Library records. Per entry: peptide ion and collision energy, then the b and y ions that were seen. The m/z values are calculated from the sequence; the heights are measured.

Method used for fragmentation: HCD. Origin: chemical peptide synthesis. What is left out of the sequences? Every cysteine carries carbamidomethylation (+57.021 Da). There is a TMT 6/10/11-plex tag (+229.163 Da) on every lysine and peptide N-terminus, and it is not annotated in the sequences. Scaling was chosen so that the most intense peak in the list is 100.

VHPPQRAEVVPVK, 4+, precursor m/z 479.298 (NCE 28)
233.6524 3 b2++
286.7021 31 y3++
329.2386 18 b1+
376.2757 62 y1+
382.2190 31 b8+++
415.2418 13 b9+++
448.2646 5 b10+++
466.2975 30 b2+
472.7850 2 b6++
475.3441 39 y2+
508.3036 2 b7++
572.3969 84 y3+
572.8249 100 b8++
622.3591 86 b9++
671.8933 37 b10++
676.4166 8 y10++
724.9430 3 y11++
1144.6425 2 b8+
1243.7108 2 b9+

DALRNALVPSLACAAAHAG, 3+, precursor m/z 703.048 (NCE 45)
147.0764 2 y2+
284.1353 33 y3+
343.2133 5 b4++
345.1971 25 b1+
355.1725 4 y4+
400.2348 10 b5++
416.2343 13 b2+
426.2096 2 y5+
435.7534 23 b6++
492.2954 52 b7++
529.3184 9 b3+
541.8296 83 b8++
590.3560 15 b9++
633.8720 100 b10++
690.4141 52 b11++
725.9326 49 b12++
799.4623 4 b5+
805.9479 13 b13++
841.4665 7 b14++
870.4995 4 b6+
876.9850 2 b15++
983.5836 15 b7+
1082.6520 27 b8+
1266.7367 6 b10+
1450.8579 3 b12+

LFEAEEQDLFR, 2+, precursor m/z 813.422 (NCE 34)
175.1190 44 y1+
322.1874 9 y2+
343.2543 64 b1+
435.2714 100 y3+
490.3227 27 b2+
550.2984 6 y4+
619.3653 41 b3+
678.3569 21 y5+
690.4024 22 b4+
807.3995 24 y6+
819.4450 41 b5+
936.4421 8 y7+
948.4876 26 b6+
1007.4792 28 y8+
1076.5461 8 b7+
1136.5219 17 y9+
1191.5731 64 b8+
1283.5902 43 y10+
1304.6571 12 b9+
1451.7256 8 b10+

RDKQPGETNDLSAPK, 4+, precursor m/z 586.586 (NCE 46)
193.6393 1 b1++
237.1679 36 y2++
251.1528 3 b2++
316.2025 3 y4++
329.5431 1 b4+++
361.8940 1 b5+++
376.2757 59 y1+
380.9012 3 b6+++
386.2713 5 b1+
423.9154 8 b7+++
429.7817 5 b3++
457.5979 3 b8+++
473.3285 100 y2+
493.8110 9 b4++
495.6122 10 b9+++
501.2982 10 b2+
533.9545 49 b10+++
542.3374 1 b5++
544.3656 9 y3+
570.8481 4 b6++
631.3976 14 y4+
635.3694 11 b7++
685.8932 4 b8++
742.9147 9 b9++
800.4282 27 b10++
986.6147 1 b4+